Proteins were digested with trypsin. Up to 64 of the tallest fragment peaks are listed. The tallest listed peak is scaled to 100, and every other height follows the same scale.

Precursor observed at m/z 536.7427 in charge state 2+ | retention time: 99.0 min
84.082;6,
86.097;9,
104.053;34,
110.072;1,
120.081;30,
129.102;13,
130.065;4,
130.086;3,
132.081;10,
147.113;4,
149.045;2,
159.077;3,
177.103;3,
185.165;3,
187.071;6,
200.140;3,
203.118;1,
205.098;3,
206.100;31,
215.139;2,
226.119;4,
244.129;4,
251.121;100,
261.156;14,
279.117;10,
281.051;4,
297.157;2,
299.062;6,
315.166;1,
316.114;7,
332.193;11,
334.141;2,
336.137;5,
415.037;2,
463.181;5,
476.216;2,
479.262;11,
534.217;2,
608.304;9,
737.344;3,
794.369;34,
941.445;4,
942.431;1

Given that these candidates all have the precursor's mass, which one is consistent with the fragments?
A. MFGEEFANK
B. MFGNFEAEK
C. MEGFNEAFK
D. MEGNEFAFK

A - MFGEEFANK. For the b and y ions, the match counts are 10 for A, 6 for B, 3 for C and 2 for D.

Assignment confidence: near certain, 99%
Labelled peaks: {"251.121": "a2", "794.369": "y7", "104.053": "M immonium", "120.081": "F immonium", "261.156": "y2", "129.102": "y1-H2O", "479.262": "y4", "332.193": "y3", "279.117": "b2", "608.304": "y5", "316.114": "internal GEE", "187.071": "internal GE", "84.082": "K-NH3 immonium", "336.137": "b3", "463.181": "internal FGEE", "147.113": "y1", "244.129": "y2-NH3", "941.445": "y8", "205.098": "internal FG", "177.103": "internal FG-CO", "159.077": "internal GE-CO", "737.344": "y6", "130.086": "y1-NH3", "334.141": "internal FGE", "315.166": "y3-NH3"}